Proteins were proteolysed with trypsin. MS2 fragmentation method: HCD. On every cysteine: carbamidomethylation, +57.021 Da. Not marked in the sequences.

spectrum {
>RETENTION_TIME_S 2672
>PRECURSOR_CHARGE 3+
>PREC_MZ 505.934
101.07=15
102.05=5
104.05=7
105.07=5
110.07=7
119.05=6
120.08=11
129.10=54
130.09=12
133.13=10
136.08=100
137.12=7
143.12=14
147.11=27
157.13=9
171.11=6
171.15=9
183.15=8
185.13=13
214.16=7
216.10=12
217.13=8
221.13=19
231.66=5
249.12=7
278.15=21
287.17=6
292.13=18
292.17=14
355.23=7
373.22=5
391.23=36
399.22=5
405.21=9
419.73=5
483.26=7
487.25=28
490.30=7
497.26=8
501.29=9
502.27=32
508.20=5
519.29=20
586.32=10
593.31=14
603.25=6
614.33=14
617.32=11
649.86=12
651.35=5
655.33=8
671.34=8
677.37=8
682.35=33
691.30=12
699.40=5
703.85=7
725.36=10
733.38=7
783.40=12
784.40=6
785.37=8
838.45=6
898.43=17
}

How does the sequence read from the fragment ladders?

The precursor has m/z 505.934 and charge 3+, which gives a neutral mass of 1514.780 Da.

y series, C-terminal residue first, counted from water plus a proton (19.018):
y1 147.11: +128.09 = K
y2 278.15: +131.04 = M
y4 519.29: +241.14 = a gap (could be L/I + Q, in either order)
y5 682.35: +163.06 = Y
y6 783.40: +101.05 = T
y7 898.43: +115.03 = D
Remaining mass between the last y ion and MH+: 617.36 = a stretch that the mass alone does not identify

Reading the b ions from the N-terminus, with a proton (1.007) as the start:
b2 292.17: +291.16 = a gap (could be K + Y, in either order)
b3 391.23: +99.06 = V
b4 490.30: +99.07 = V
b6 733.38: +243.08 = a gap (could be D + Q, or E + N, in either order)

Across the two ladders, b 490.30 to the complement of y 898.43: 128.06 = Q

Putting the steps together: <291.16>VVQDTY<241.14>MK. This is not a full sequence.

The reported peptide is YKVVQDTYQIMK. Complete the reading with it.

The gap of 291.16 is YK, calculated 291.158.
The gap of 241.14 is QI, calculated 241.143.
Whole peptide: calculated 1514.780 Da, measured 1514.780.

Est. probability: 99%
Matched peaks:
Q immonium	101.07
M immonium	104.05
y1-18	129.10
y1-17	130.09
Y immonium	136.08
y1	147.11
y2	278.15
int(YQ)	292.13
b2	292.17
b3-18	373.22
b3	391.23
int(YQI)	405.21
b4	490.30
y4-18	501.29
y4-17	502.27
int(QDTY)	508.20
y4	519.29
y5	682.35
b6	733.38
y6	783.40
y7	898.43